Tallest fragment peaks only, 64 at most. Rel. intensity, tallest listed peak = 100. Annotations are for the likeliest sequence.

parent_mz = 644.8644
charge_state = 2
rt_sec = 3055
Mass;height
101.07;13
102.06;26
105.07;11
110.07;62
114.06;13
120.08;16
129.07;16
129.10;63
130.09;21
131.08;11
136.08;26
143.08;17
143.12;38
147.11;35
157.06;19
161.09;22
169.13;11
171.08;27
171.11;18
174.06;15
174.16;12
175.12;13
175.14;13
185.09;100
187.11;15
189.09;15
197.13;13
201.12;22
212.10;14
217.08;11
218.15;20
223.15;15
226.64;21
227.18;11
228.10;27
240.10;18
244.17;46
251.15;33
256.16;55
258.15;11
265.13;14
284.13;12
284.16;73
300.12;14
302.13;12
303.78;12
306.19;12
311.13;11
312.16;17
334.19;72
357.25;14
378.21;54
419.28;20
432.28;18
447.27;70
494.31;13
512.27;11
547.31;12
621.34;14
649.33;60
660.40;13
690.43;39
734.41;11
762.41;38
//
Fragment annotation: 110.07 (immonium H); 114.06 (b1); 129.10 (y1-H2O); 130.09 (y1-NH3); 147.11 (y1); 185.09 (b2); 244.17 (y2); 256.16 (a3); 258.15 (int AVS); 284.16 (b3); 302.13 (int VSD); 334.19 (int PVH); 357.25 (y3); 447.27 (int IPVH); 494.31 (y4); 690.43 (y6)
Top candidate: [Acetyl]-AAVSDIPVHLPK (confidence 99%)
Modifications: acetylation on the N-terminus; Chemical formula: C59H97N15O17; Calculated monoisotopic mass: 1287.7187 Da; Precursor error: -3.4 ppm; Matched intensity: 44%; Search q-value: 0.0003; From protein: ATP-dependent (S)-NAD(P)H-hydrate dehydratase (Naxd, Q9VVW8); Organism: Drosophila melanogaster; Residues the ladder does not order: S4-I6, P7-V8

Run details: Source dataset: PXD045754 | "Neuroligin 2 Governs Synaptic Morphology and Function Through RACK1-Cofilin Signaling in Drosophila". Species sampled: Drosophila melanogaster. Sample conditions: extract: affinity pull-down. Enzyme used for proteolysis: trypsin. Spectra from Q Exactive, fragmentation method HCD.